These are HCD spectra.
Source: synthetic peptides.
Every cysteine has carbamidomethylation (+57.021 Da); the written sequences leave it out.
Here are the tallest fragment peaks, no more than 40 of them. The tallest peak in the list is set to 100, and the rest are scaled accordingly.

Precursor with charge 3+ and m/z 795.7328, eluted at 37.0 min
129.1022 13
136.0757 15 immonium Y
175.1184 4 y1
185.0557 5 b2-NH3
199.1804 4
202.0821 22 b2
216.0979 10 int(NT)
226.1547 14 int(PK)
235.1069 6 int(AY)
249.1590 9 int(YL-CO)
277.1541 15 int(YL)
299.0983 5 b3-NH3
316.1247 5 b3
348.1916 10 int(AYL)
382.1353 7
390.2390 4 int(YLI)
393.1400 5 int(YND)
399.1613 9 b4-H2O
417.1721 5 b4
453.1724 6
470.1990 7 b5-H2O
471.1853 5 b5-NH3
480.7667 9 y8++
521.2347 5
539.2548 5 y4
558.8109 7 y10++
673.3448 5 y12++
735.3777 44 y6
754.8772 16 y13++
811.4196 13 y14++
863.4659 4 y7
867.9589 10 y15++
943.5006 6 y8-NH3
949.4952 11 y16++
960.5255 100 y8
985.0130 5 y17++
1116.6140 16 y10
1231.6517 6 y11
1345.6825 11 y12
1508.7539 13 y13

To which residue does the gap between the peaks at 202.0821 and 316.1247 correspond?
The difference is 114.0426, which corresponds to asparagine (N), residue mass 114.0429.

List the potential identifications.
SNNTAYLIYNDGVPKPVNYSR (confidence 99%)

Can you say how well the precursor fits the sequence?
The calculated m/z equals 795.7326; accordingly, the error equals +0.2 ppm.

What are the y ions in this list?
y1, y4, y6, y7, y8, y10, y11, y12, y13, y14, y15, y16 and y17.

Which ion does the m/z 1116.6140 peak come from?
The peak at m/z 1116.6140 is assigned to y10, which represents the last 10 residues (GVPKPVNYSR), charge 1+.